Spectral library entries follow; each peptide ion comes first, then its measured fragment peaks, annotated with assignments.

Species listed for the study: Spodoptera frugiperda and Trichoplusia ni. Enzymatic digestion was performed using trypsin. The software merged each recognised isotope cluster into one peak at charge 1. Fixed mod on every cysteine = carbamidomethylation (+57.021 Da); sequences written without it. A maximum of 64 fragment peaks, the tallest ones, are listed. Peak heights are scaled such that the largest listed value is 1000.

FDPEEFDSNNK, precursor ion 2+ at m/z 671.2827
120.081, int 172 "imm F"
129.103, int 77 "y1-H2O+"
130.086, int 21 "y1-NH3+"
136.076, int 97
147.113, int 36 "y1+"
178.234, int 34
185.092, int 12 "int(DP-CO)"
191.117, int 23
199.108, int 170 "int(PE-CO)"
209.092, int 10 "int(PE-H2O)"
213.088, int 11 "int(DP)"
217.098, int 93
226.119, int 22
227.103, int 207 "int(PE)"
235.107, int 147 "a2+"
244.129, int 28 "y2-NH3+"
261.155, int 39 "y2+"
263.102, int 111 "b2+"
317.190, int 10
323.137, int 25
342.129, int 10 "int(DPE)"
356.145, int 149 "int(PEE)"
375.200, int 34 "y3+"
399.223, int 27
410.166, int 13
462.232, int 168 "y4+"
471.176, int 21
475.221, int 12
503.214, int 36 "int(PEEF)"
548.279, int 16
558.198, int 10
577.257, int 151 "y5+"
589.246, int 40
597.749, int 10 "y10++"
618.242, int 108 "b5+"
626.303, int 39
653.244, int 27
654.252, int 28
661.370, int 11
705.275, int 10 "int(PEEFDS)"
707.296, int 31 "y6-NH3+"
724.327, int 264 "y6+"
752.324, int 12
819.317, int 32
824.426, int 17
835.359, int 54 "y7-H2O+"
836.346, int 40 "y7-NH3+"
853.369, int 433 "y7+"
883.403, int 12
884.420, int 13
934.345, int 30
964.397, int 81 "y8-H2O+"
967.431, int 39
982.410, int 411 "y8+"
1061.449, int 70 "y9-H2O+"
1062.439, int 77 "y9-NH3+"
1079.465, int 1000 "y9+"
1194.485, int 25 "y10+"
Conf.: 0.99

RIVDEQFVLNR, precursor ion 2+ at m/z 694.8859
175.119, int 26 "y1+"
272.136, int 10 "y2-NH3+"
484.288, int 62 "b4+"
613.332, int 11 "b5+"
741.388, int 11 "b6+"
888.460, int 24 "b7+"
905.487, int 71 "y7+"
987.517, int 26
1119.573, int 19 "y9+"
1214.657, int 15 "b10+"
1232.664, int 28 "y10+"
1371.739, int 145
1388.766, int 1000 "precursor+"
Conf.: 0.99

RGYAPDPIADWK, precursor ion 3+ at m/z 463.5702
120.080, int 55
129.103, int 87 "y1-H2O+"
129.112, int 12 "a1+"
130.086, int 42 "y1-NH3+"
147.113, int 93 "y1+"
149.044, int 42
159.092, int 99 "imm W"
167.055, int 17
170.059, int 11
175.119, int 13
178.237, int 22
183.149, int 158 "int(PI-CO)"
185.092, int 20 "int(PD-CO)"
187.085, int 11
211.144, int 68 "int(PI)"
213.087, int 191 "int(PD)"
217.137, int 17
221.129, int 135
223.064, int 37
245.132, int 14
249.124, int 10
282.181, int 29 "int(PIA)"
288.170, int 50
298.155, int 19
300.155, int 16 "int(IAD)"
316.167, int 64 "y2-NH3+"
333.193, int 429 "y2+"
341.018, int 76
342.016, int 274
349.198, int 20 "a3+"
359.029, int 245
360.027, int 814
377.192, int 96 "b3+"
397.208, int 225 "int(DPIA)"
403.208, int 19
406.758, int 19
420.235, int 327 "a4+"
429.089, int 32
430.088, int 722
430.196, int 21
446.120, int 90
448.230, int 1000 "b4+"
491.266, int 10
501.241, int 14 "y4-H2O+"
519.256, int 318 "y4+"
555.290, int 31
562.310, int 71
571.301, int 14
583.282, int 19
588.329, int 132
614.313, int 13
632.344, int 181 "y5+"
643.289, int 52 "b6-NH3+"
653.336, int 105
660.311, int 949 "b6+"
669.385, int 11
677.362, int 49
711.379, int 12 "y6-H2O+"
729.393, int 490 "y6+"
757.360, int 70 "b7+"
812.512, int 11
844.415, int 14 "y7+"
903.489, int 13
Conf.: 0.99

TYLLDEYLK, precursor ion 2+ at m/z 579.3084
120.081, int 23
129.102, int 30 "y1-H2O+"
130.087, int 14 "y1-NH3+"
136.076, int 88 "imm Y"
147.113, int 67 "y1+"
149.045, int 61
163.098, int 12
167.056, int 16
173.056, int 26
178.188, int 18
178.210, int 87
185.129, int 17
192.102, int 20
193.099, int 21
199.181, int 52 "int(LL-CO)"
201.708, int 14
221.085, int 32
227.175, int 24 "int(LL)"
237.124, int 1000 "a2+"
239.095, int 56
241.093, int 24
244.095, int 57
245.077, int 25 "int(DE)"
249.162, int 24
265.118, int 319 "b2+"
285.010, int 54
287.009, int 30
299.063, int 69
301.060, int 72
342.203, int 23 "int(LLD)"
350.449, int 16
355.069, int 305
357.069, int 304
358.162, int 59 "int(LDE)"
378.202, int 73 "b3+"
408.141, int 71 "int(DEY)"
417.038, int 26
420.998, int 18
423.261, int 31 "y3+"
471.250, int 32
500.241, int 29
521.226, int 80 "int(LDEY)"
552.310, int 30 "y4+"
606.318, int 28 "b5+"
631.286, int 34
634.314, int 30
653.854, int 23
667.328, int 227 "y5+"
780.417, int 446 "y6+"
805.436, int 22
893.500, int 823 "y7+"
1056.566, int 32 "y8+"
1057.541, int 20
Conf.: 0.99

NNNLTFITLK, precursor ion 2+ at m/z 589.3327
120.081, int 140 "imm F"
122.996, int 30
129.102, int 137 "y1-H2O+"
130.087, int 67 "y1-NH3+"
131.081, int 50
136.075, int 37
142.061, int 48
145.377, int 32
147.112, int 298 "y1+"
159.076, int 131
169.133, int 38
173.128, int 146
175.118, int 36
183.260, int 37
184.072, int 270
195.040, int 78
201.101, int 46 "a2+"
201.123, int 56
212.067, int 412 "b2-NH3+"
215.676, int 32
226.083, int 61
229.094, int 494 "b2+"
242.114, int 48
260.197, int 217 "y2+"
309.084, int 206
326.109, int 258 "b3-NH3+"
329.185, int 46 "int(NLT)"
343.135, int 254 "b3+"
344.195, int 41 "int(LTF-H2O)"
361.245, int 462 "y3+"
362.206, int 119 "int(LTF)"
391.162, int 45
445.248, int 60
458.250, int 37
474.330, int 224 "y4+"
506.187, int 59
535.326, int 52
539.816, int 44
554.789, int 42
572.309, int 52
580.224, int 87
607.322, int 58
621.399, int 419 "y5+"
634.373, int 64
720.409, int 209
722.446, int 1000 "y6+"
817.511, int 145
819.461, int 232
835.532, int 544 "y7+"
932.554, int 72 "y8-NH3+"
948.525, int 74
949.575, int 611 "y8+"
980.557, int 86
981.530, int 60
1073.604, int 235
1077.621, int 56
1128.586, int 54
1129.569, int 58
Conf.: 0.99